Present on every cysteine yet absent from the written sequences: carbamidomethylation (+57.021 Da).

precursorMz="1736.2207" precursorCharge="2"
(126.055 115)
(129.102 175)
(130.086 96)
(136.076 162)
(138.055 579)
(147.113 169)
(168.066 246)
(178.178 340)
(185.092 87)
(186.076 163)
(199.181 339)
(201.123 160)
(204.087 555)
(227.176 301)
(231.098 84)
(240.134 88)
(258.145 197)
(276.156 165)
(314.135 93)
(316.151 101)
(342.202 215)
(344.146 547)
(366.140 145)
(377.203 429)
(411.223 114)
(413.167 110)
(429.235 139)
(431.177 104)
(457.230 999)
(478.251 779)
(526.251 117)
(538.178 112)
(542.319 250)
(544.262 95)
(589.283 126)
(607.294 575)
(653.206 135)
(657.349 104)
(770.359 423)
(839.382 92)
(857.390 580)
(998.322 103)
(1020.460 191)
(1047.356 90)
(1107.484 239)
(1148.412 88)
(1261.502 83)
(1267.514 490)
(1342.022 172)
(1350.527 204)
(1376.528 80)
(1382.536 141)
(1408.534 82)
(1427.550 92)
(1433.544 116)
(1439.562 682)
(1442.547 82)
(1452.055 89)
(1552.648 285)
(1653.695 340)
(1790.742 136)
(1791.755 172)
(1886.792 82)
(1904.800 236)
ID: LLDDISN[Deamidated]GYDDTEDGGHTLGDCSYSYETTEK
Confidence: fair
Other contenders: LLDDISNGYDDTEDGGHTLGDCSYSYETTEK selected as M+1 [speculative]
Either deamidation, or the instrument picked a heavier isotope.
Taxon: Mus musculus
Observed mass: 3470.427 Da
Labelled peaks (first sequence): y1-H2O 129.102, y1-NH3 130.086, imm. Y 136.076, y1 147.113, a2 199.181, int. IS 201.123, b2 227.176, int. TE 231.098, y2-H2O 258.145, y2 276.156, int. DIS 316.151, b3 342.202, int. LDD 344.146, y3 377.203, a4 429.235, int. DDIS 431.177, b4 457.230, y4 478.251, y5-H2O 589.283, y5 607.294, b6 657.349, y6 770.359, y7-H2O 839.382, y7 857.390, y8 1020.460, b10 1107.484, y10 1267.514, y24-NH3++ 1342.022, y24++ 1350.527, y11 1382.536, y12 1439.562, y26-H2O++ 1442.547, y13 1552.648, y14 1653.695, y15 1790.742, y15 13C 1791.755, y17-H2O 1886.792, y17 1904.800

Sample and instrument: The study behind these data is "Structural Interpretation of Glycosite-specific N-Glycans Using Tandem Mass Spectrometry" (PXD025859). The proteins had been digested by trypsin. The mass spectrometer used was Orbitrap Fusion Lumos, with HCD as the fragmentation method.